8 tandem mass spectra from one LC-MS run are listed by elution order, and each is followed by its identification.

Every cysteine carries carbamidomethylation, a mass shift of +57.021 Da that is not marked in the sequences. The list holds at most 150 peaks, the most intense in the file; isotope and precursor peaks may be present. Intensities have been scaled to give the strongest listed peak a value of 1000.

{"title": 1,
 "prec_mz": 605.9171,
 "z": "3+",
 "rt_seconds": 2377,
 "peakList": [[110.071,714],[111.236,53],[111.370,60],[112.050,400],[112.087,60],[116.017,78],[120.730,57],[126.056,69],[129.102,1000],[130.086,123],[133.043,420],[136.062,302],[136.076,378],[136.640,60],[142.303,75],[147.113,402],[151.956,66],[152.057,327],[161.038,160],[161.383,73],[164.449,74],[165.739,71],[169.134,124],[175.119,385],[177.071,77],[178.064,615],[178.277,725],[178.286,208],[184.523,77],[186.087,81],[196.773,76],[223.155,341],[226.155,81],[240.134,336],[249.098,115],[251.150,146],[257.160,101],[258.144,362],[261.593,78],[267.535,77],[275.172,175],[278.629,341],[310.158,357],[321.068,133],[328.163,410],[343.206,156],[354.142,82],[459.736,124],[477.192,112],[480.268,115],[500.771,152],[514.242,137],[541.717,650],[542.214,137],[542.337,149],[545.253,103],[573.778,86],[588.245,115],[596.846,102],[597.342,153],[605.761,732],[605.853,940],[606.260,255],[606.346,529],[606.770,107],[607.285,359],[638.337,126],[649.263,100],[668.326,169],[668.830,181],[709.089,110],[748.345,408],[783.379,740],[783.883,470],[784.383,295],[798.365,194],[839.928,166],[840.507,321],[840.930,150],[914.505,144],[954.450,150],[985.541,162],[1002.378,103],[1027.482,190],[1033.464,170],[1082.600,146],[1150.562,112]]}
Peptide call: CCCGYDCPNRVVQK
Conf.: 90%
What each peak is:
* 147.113 = y1
* 275.172 = y2
* 840.507 = y7
* 500.771 = y8²⁺
* 668.326 = y11²⁺
* 748.345 = y12²⁺
* 321.068 = b2
* 129.102 = y1-H2O
* 130.086 = y1-NH3
* 257.160 = y2-H2O
* 258.144 = y2-NH3
* 133.043 = a1
* 112.087 = R-NH3 immonium
* 136.076 = Y immonium
* 668.830 = y11²⁺ 13C

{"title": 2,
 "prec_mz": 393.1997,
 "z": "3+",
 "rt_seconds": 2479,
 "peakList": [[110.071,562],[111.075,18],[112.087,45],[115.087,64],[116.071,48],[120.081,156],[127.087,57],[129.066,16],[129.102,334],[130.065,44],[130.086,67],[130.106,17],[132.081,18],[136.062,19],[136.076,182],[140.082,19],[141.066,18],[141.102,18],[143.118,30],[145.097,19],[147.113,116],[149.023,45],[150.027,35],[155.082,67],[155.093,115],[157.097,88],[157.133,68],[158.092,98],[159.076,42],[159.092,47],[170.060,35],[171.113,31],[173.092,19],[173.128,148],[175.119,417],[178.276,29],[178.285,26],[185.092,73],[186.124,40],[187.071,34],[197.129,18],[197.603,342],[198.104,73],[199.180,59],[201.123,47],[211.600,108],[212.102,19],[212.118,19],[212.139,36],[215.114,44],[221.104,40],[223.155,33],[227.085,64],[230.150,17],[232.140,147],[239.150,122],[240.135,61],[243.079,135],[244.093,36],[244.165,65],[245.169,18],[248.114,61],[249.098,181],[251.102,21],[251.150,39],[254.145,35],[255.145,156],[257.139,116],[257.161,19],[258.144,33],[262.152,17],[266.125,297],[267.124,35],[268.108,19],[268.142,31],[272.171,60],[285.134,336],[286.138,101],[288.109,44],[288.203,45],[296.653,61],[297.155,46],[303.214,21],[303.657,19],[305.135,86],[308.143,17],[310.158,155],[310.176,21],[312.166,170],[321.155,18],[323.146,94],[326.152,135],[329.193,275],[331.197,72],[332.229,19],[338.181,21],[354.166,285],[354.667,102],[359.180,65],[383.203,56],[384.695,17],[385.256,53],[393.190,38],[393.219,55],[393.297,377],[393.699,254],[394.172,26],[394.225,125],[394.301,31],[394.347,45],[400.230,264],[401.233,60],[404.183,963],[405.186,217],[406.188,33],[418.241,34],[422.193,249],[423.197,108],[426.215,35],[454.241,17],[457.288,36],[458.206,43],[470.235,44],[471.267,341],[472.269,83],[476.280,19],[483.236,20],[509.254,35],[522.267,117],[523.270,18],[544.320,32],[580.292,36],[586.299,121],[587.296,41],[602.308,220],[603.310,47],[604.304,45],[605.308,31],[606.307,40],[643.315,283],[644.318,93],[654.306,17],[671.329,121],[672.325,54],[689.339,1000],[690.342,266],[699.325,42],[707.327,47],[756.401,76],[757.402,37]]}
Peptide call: HFHLGDAAGPR
Conf.: 99%
What each peak is:
* 175.119 = y1
* 272.171 = y2
* 329.193 = y3
* 400.230 = y4
* 471.267 = y5
* 586.299 = y6
* 643.315 = y7
* 756.401 = y8
* 285.134 = b2
* 422.193 = b3
* 211.600 = b3²⁺
* 268.142 = b4²⁺
* 296.653 = b5²⁺
* 707.327 = b6
* 354.166 = b6²⁺
* 158.092 = y1-NH3
* 255.145 = y2-NH3
* 312.166 = y3-NH3
* 383.203 = y4-NH3
* 454.241 = y5-NH3
* 267.124 = b2-H2O
* 404.183 = b3-H2O
* 257.139 = a2
* 127.087 = internal-GP-CO
* 129.066 = internal-AG
* 143.118 = internal-LG-CO
* 155.082 = internal-GP
* 159.076 = internal-DA-CO
* 171.113 = internal-LG
* 187.071 = internal-DA
* 223.155 = internal-HL-CO
* 244.093 = internal-GDA
* 251.150 = internal-HL
* 286.138 = internal-LGD
* 297.155 = internal-AAGP
* 423.197 = internal-HLGD
* 110.071 = H immonium
* 112.087 = R-NH3 immonium
* 120.081 = F immonium
* 111.075 = H immonium 13C
* 212.102 = b3²⁺ 13C
* 258.144 = a2 13C
* 354.667 = b6²⁺ 13C
* 401.233 = y4 13C
* 405.186 = b3-H2O 13C
* 406.188 = b3-H2O 13C2
* 472.269 = y5 13C
* 644.318 = y7 13C
* 757.402 = y8 13C

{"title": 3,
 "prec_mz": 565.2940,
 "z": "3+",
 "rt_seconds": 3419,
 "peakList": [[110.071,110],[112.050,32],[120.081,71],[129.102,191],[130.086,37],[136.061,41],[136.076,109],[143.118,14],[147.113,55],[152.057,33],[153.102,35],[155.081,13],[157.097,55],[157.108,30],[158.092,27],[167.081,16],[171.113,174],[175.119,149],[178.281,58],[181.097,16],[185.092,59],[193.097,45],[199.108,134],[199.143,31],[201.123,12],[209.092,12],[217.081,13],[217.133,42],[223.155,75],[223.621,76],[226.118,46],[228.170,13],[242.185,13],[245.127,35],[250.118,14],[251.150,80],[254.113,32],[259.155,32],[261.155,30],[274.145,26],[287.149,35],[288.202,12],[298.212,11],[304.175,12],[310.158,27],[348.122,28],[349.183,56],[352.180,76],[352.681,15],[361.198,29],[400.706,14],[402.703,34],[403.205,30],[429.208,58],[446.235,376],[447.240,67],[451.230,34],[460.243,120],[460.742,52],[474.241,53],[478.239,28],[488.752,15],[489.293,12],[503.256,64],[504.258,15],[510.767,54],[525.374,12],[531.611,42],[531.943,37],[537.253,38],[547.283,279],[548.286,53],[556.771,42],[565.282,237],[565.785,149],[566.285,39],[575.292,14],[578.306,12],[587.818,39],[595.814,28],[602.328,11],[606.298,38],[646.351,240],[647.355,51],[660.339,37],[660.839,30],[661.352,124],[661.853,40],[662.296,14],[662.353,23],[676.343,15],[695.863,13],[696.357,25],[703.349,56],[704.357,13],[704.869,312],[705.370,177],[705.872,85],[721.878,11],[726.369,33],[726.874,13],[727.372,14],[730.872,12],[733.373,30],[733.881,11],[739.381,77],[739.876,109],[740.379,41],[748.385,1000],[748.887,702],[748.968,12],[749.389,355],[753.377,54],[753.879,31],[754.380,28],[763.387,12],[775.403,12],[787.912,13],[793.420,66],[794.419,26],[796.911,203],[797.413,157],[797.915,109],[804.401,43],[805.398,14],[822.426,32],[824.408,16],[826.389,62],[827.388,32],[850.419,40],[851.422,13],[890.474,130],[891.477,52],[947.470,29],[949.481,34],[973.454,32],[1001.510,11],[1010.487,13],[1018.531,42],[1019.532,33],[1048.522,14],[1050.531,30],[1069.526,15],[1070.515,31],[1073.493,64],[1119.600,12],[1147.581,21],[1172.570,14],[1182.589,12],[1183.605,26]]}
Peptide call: TPSSFRQPFVTPSSR
Conf.: 99%
What each peak is:
* 175.119 = y1
* 349.183 = y3
* 446.235 = y4
* 223.621 = y4²⁺
* 547.283 = y5
* 274.145 = y5²⁺
* 646.351 = y6
* 793.420 = y7
* 890.474 = y8
* 1018.531 = y9
* 587.818 = y10²⁺
* 661.352 = y11²⁺
* 704.869 = y12²⁺
* 748.385 = y13²⁺
* 796.911 = y14²⁺
* 531.611 = y14³⁺
* 199.108 = b2
* 676.343 = b6
* 804.401 = b7
* 402.703 = b7²⁺
* 451.230 = b8²⁺
* 1048.522 = b9
* 1147.581 = b10
* 157.108 = y1-H2O
* 158.092 = y1-NH3
* 245.127 = y2-NH3
* 429.208 = y4-NH3
* 775.403 = y7-H2O
* 1001.510 = y9-NH3
* 695.863 = y12-H2O²⁺
* 696.357 = y12-NH3²⁺
* 739.381 = y13-H2O²⁺
* 739.876 = y13-NH3²⁺
* 787.912 = y14-H2O²⁺
* 181.097 = b2-H2O
* 171.113 = a2
* 1119.600 = a10
* 157.097 = internal-PS-CO
* 167.081 = internal-PS-H2O
* 185.092 = internal-PS
* 201.123 = internal-VT
* 226.118 = internal-QP
* 304.175 = internal-FR
* 478.239 = internal-SSFR
* 575.292 = internal-PSSFR
* 703.349 = internal-PSSFRQ
* 120.081 = F immonium
* 403.205 = b7²⁺ 13C
* 447.240 = y4 13C
* 531.943 = y14³⁺ 13C
* 548.286 = y5 13C
* 647.355 = y6 13C
* 661.853 = y11²⁺ 13C
* 662.353 = y11²⁺ 13C2
* 704.357 = internal-PSSFRQ 13C
* 705.370 = y12²⁺ 13C
* 705.872 = y12²⁺ 13C2
* 740.379 = y13-NH3²⁺ 13C
* 748.887 = y13²⁺ 13C
* 749.389 = y13²⁺ 13C2
* 794.419 = y7 13C
* 797.413 = y14²⁺ 13C
* 797.915 = y14²⁺ 13C2
* 805.398 = b7 13C
* 891.477 = y8 13C
* 1019.532 = y9 13C

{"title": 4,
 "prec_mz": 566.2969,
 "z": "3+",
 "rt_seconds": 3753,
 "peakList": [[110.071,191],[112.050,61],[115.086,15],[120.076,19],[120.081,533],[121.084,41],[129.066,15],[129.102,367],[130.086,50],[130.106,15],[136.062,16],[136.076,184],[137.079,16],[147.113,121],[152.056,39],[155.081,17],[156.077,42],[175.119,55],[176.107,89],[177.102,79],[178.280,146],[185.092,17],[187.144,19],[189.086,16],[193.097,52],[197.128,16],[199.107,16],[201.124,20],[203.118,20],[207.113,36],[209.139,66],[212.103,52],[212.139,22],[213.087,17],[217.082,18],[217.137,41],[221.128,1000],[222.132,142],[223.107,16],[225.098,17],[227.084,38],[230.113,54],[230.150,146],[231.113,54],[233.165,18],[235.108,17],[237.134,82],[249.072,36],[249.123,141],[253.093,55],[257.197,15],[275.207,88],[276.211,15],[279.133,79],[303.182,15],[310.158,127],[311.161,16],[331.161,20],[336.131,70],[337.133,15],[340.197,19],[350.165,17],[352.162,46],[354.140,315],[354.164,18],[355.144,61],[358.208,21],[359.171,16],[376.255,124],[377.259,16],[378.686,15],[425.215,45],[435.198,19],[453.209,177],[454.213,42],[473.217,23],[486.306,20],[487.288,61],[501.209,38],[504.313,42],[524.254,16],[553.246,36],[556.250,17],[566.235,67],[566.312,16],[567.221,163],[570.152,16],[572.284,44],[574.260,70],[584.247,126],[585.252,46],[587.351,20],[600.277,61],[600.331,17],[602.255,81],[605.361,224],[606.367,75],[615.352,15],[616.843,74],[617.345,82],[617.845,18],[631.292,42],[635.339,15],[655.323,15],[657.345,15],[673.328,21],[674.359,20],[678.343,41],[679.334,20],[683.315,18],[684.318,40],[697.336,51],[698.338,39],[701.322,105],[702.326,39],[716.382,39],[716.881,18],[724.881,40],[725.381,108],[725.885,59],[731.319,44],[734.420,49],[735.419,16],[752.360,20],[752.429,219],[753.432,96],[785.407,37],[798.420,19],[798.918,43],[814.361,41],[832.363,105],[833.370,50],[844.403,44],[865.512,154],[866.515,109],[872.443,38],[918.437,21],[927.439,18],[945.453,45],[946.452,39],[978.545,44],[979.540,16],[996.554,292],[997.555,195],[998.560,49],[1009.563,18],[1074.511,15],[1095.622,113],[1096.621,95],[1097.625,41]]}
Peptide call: TFTDHVMLFTQTKK
Conf.: 99%
What each peak is:
* 147.113 = y1
* 275.207 = y2
* 376.255 = y3
* 504.313 = y4
* 605.361 = y5
* 303.182 = y5²⁺
* 752.429 = y6
* 865.512 = y7
* 996.554 = y8
* 1095.622 = y9
* 616.843 = y10²⁺
* 674.359 = y11²⁺
* 724.881 = y12²⁺
* 798.420 = y13²⁺
* 249.123 = b2
* 602.255 = b5
* 701.322 = b6
* 832.363 = b7
* 945.453 = b8
* 129.102 = y1-H2O
* 130.086 = y1-NH3
* 257.197 = y2-H2O
* 486.306 = y4-H2O
* 487.288 = y4-NH3
* 587.351 = y5-H2O
* 734.420 = y6-H2O
* 978.545 = y8-H2O
* 231.113 = b2-H2O
* 584.247 = b5-H2O
* 683.315 = b6-H2O
* 814.361 = b7-H2O
* 927.439 = b8-H2O
* 1074.511 = b9-H2O
* 221.128 = a2
* 574.260 = a5
* 673.328 = a6
* 189.086 = internal-TD-CO
* 209.139 = internal-HV-CO
* 212.103 = internal-TQ-H2O
* 212.139 = internal-TK-H2O
* 217.082 = internal-TD
* 225.098 = internal-DH-CO
* 230.113 = internal-TQ
* 230.150 = internal-TK
* 237.134 = internal-HV
* 253.093 = internal-DH
* 331.161 = internal-TQT
* 336.131 = internal-TDH-H2O
* 340.197 = internal-QTK-H2O
* 352.162 = internal-DHV
* 354.140 = internal-TDH
* 358.208 = internal-QTK
* 453.209 = internal-TDHV
* 501.209 = internal-FTDH
* 110.071 = H immonium
* 120.081 = F immonium
* 121.084 = F immonium 13C
* 130.106 = y1-H2O 13C
* 222.132 = a2 13C
* 276.211 = y2 13C
* 337.133 = internal-TDH-H2O 13C
* 355.144 = internal-TDH 13C
* 377.259 = y3 13C
* 454.213 = internal-TDHV 13C
* 585.252 = b5-H2O 13C
* 606.367 = y5 13C
* 617.345 = y10²⁺ 13C
* 617.845 = y10²⁺ 13C2
* 702.326 = b6 13C
* 735.419 = y6-H2O 13C
* 753.432 = y6 13C
* 833.370 = b7 13C
* 866.515 = y7 13C
* 946.452 = b8 13C
* 979.540 = y8-H2O 13C
* 997.555 = y8 13C
* 998.560 = y8 13C2
* 1096.621 = y9 13C
* 1097.625 = y9 13C2

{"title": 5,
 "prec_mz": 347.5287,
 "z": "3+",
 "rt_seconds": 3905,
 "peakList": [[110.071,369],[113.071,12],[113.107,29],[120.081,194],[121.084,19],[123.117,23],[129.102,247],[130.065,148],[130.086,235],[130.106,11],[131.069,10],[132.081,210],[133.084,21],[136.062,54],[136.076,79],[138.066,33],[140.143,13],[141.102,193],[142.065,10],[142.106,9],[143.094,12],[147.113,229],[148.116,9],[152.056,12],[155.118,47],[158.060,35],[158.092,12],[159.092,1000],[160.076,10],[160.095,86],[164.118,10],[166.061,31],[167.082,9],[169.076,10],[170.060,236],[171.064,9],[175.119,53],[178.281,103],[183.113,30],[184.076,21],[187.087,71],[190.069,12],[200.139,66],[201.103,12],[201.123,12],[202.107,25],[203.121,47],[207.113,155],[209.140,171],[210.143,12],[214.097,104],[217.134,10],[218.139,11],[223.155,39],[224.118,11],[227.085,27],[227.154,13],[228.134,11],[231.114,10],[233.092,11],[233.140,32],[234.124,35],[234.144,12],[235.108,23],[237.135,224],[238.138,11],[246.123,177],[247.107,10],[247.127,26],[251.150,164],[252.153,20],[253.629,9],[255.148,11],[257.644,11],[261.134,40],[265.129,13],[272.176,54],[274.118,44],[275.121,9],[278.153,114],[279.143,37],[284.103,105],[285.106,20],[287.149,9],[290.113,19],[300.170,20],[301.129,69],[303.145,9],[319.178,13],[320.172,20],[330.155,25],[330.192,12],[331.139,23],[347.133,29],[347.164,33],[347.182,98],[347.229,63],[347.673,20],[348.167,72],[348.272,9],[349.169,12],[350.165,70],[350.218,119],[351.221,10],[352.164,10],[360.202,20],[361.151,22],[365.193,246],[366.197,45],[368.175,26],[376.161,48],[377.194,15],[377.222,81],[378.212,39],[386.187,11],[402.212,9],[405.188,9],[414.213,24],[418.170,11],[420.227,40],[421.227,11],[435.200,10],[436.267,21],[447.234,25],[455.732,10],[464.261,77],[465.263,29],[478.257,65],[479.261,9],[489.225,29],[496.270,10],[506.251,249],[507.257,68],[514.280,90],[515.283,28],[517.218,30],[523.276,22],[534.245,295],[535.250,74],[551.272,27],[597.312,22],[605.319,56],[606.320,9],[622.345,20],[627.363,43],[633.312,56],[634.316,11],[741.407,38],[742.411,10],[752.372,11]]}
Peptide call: LWNLHVMK
Conf.: 99%
What each peak is:
* 147.113 = y1
* 278.153 = y2
* 377.222 = y3
* 514.280 = y4
* 257.644 = y4²⁺
* 627.363 = y5
* 741.407 = y6
* 300.170 = b2
* 414.213 = b3
* 129.102 = y1-H2O
* 130.086 = y1-NH3
* 496.270 = y4-H2O
* 455.732 = y7-NH3²⁺
* 272.176 = a2
* 350.218 = internal-LHV
* 365.193 = internal-NLH
* 368.175 = internal-HVM
* 464.261 = internal-NLHV
* 551.272 = internal-WNLH
* 110.071 = H immonium
* 159.092 = W immonium
* 130.106 = y1-H2O 13C
* 148.116 = y1 13C
* 160.095 = W immonium 13C
* 351.221 = internal-LHV 13C
* 366.197 = internal-NLH 13C
* 465.263 = internal-NLHV 13C
* 515.283 = y4 13C
* 742.411 = y6 13C

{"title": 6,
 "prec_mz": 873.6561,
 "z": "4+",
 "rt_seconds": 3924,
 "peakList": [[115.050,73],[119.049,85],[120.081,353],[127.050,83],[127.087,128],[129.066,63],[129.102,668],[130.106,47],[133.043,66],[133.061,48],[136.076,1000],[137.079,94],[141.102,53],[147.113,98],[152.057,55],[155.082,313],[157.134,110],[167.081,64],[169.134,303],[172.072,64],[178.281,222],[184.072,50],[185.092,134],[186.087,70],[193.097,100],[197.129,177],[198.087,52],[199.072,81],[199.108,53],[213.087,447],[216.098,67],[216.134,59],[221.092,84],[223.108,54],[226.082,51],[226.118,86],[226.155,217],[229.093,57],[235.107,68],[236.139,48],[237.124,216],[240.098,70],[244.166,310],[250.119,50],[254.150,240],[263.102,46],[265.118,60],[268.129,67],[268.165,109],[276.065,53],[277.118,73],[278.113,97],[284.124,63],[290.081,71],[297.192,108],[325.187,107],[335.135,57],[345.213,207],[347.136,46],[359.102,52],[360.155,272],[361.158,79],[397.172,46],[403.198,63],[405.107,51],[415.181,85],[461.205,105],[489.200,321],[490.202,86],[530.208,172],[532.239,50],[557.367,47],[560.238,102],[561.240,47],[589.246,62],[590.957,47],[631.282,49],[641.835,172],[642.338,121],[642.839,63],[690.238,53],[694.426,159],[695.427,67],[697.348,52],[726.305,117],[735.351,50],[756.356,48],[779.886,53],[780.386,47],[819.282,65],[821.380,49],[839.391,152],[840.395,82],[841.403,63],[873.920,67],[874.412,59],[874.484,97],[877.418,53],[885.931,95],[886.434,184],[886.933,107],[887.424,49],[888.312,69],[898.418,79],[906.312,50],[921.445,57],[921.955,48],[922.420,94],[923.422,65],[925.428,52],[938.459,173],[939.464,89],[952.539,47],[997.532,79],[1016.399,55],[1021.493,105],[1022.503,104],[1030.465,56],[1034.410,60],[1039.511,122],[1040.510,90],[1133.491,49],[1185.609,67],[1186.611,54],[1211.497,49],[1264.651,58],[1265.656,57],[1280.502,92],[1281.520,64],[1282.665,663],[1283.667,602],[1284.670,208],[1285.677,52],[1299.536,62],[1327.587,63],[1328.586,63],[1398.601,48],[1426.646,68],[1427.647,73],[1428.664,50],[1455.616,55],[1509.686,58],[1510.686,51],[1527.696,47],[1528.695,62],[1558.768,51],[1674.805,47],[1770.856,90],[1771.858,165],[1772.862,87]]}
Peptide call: TYKPSTEDCESVGPVAPDFEPSTSTDHLVTPK
Conf.: 90%
What each peak is:
* 147.113 = y1
* 244.166 = y2
* 345.213 = y3
* 557.367 = y5
* 694.426 = y6
* 997.532 = y9
* 1185.609 = y11
* 1282.665 = y12
* 641.835 = y12²⁺
* 1558.768 = y14
* 779.886 = y14²⁺
* 1770.856 = y16
* 885.931 = y16²⁺
* 590.957 = y16³⁺
* 921.445 = y17²⁺
* 265.118 = b2
* 922.420 = b8
* 1211.497 = b10
* 129.102 = y1-H2O
* 226.155 = y2-H2O
* 1264.651 = y12-H2O
* 697.348 = y13-H2O²⁺
* 877.418 = y16-NH3²⁺
* 1039.511 = y20-NH3²⁺
* 1280.502 = b11-H2O
* 237.124 = a2
* 254.150 = internal-VGP
* 268.165 = internal-PVA
* 284.124 = internal-APD
* 325.187 = internal-GPVA
* 360.155 = internal-PDF
* 405.107 = internal-EDC
* 415.181 = internal-PSTE
* 461.205 = internal-FEPS
* 489.200 = internal-PDFE
* 530.208 = internal-PSTED
* 589.246 = internal-PSTSTD
* 690.238 = internal-PSTEDC
* 120.081 = F immonium
* 133.043 = C(cam) immonium
* 136.076 = Y immonium
* 130.106 = y1-H2O 13C
* 137.079 = Y immonium 13C
* 361.158 = internal-PDF 13C
* 490.202 = internal-PDFE 13C
* 642.338 = y12²⁺ 13C
* 642.839 = y12²⁺ 13C2
* 695.427 = y6 13C
* 780.386 = y14²⁺ 13C
* 886.434 = y16²⁺ 13C
* 886.933 = y16²⁺ 13C2
* 921.955 = y17²⁺ 13C
* 923.422 = b8 13C
* 1186.611 = y11 13C
* 1265.656 = y12-H2O 13C
* 1283.667 = y12 13C
* 1284.670 = y12 13C2
* 1285.677 = y12 13C3
* 1771.858 = y16 13C
* 1772.862 = y16 13C2

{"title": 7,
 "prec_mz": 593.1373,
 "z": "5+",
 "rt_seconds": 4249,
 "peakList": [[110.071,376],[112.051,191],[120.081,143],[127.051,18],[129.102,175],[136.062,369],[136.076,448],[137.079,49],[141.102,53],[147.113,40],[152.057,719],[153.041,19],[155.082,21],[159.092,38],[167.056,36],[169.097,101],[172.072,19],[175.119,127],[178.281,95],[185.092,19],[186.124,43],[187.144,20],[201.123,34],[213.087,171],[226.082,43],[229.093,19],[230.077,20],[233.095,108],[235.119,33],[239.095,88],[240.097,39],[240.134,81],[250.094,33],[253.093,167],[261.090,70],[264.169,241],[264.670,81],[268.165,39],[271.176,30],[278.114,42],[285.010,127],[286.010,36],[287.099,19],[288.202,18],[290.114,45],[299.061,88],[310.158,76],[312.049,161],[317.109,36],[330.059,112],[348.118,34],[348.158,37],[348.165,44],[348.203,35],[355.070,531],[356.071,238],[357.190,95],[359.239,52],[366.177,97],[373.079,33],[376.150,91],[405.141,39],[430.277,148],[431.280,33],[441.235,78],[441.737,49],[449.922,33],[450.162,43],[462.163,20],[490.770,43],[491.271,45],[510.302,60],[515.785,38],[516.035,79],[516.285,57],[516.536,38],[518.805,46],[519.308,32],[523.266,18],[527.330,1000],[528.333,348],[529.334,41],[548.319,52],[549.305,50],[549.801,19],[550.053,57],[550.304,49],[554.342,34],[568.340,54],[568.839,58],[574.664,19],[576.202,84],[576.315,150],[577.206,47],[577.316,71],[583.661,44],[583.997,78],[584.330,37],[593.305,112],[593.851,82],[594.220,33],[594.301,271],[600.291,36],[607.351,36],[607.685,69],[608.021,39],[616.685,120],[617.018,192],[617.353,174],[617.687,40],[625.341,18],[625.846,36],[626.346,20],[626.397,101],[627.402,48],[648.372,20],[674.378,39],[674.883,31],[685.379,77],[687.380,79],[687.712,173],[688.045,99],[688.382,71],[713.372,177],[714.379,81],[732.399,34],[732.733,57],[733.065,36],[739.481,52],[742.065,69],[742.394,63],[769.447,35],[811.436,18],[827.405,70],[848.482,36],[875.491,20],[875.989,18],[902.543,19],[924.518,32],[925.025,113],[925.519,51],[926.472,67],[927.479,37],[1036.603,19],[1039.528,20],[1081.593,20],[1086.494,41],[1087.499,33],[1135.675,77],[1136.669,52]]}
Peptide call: HDLPLHPAVVKPHLGHVPDYLVPAALR
Conf.: 99%
What each peak is:
* 175.119 = y1
* 288.202 = y2
* 359.239 = y3
* 430.277 = y4
* 527.330 = y5
* 264.169 = y5²⁺
* 626.397 = y6
* 739.481 = y7
* 902.543 = y8
* 607.351 = y11²⁺
* 253.093 = b2
* 127.051 = b2²⁺
* 366.177 = b3
* 576.315 = b5
* 713.372 = b6
* 357.190 = b6²⁺
* 441.235 = b8²⁺
* 490.770 = b9²⁺
* 583.661 = b16³⁺
* 924.518 = b17²⁺
* 616.685 = b17³⁺
* 687.380 = b19³⁺
* 271.176 = y2-NH3
* 510.302 = y5-NH3
* 549.305 = y10-NH3²⁺
* 348.165 = b3-H2O
* 548.319 = a5
* 685.379 = a6
* 240.134 = internal-PAA
* 268.165 = internal-PAV
* 348.203 = internal-PLH
* 376.150 = internal-PDY
* 110.071 = H immonium
* 136.076 = Y immonium
* 137.079 = Y immonium 13C
* 264.670 = y5²⁺ 13C
* 431.280 = y4 13C
* 441.737 = b8²⁺ 13C
* 491.271 = b9²⁺ 13C
* 528.333 = y5 13C
* 529.334 = y5 13C2
* 577.316 = b5 13C
* 583.997 = b16³⁺ 13C
* 584.330 = b16³⁺ 13C2
* 617.018 = b17³⁺ 13C
* 617.353 = b17³⁺ 13C2
* 617.687 = b17³⁺ 13C3
* 627.402 = y6 13C
* 687.712 = b19³⁺ 13C
* 688.045 = b19³⁺ 13C2
* 688.382 = b19³⁺ 13C3
* 714.379 = b6 13C

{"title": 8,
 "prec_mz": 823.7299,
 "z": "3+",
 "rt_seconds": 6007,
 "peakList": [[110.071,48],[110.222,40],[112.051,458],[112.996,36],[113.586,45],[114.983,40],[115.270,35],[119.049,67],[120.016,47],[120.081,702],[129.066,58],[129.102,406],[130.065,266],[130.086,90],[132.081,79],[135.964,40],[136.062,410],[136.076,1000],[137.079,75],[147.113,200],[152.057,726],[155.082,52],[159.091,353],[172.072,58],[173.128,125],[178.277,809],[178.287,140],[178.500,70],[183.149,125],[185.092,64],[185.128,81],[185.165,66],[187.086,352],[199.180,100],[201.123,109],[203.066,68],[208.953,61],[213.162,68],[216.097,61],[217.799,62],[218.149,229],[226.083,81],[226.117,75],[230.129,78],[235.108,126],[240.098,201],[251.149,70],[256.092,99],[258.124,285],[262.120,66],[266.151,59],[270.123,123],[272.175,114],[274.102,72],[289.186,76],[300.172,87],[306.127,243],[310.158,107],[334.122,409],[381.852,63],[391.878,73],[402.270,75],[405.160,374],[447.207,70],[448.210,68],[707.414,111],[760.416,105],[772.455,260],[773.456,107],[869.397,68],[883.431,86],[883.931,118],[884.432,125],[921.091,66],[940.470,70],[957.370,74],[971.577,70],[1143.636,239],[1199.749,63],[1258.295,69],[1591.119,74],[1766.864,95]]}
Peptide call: AWM(ox)WLASDFSDGDAKLEQLAAK
Conf.: 90%
What each peak is:
* 147.113 = y1
* 218.149 = y2
* 289.186 = y3
* 402.270 = y4
* 772.455 = y7
* 971.577 = y9
* 1143.636 = y11
* 883.431 = y17²⁺
* 258.124 = b2
* 405.160 = b3
* 129.102 = y1-H2O
* 130.086 = y1-NH3
* 201.123 = y2-NH3
* 230.129 = a2
* 256.092 = internal-ASD-H2O
* 274.102 = internal-ASD
* 447.207 = internal-M(ox)WL
* 120.081 = F immonium
* 159.091 = W immonium
* 773.456 = y7 13C
* 883.931 = y17²⁺ 13C
* 884.432 = y17²⁺ 13C2

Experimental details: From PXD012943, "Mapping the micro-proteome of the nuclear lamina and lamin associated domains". Sample species: Mus musculus. The protein sample was treated with trypsin for digestion. Fragment spectra were generated by HCD and measured on LTQ Orbitrap.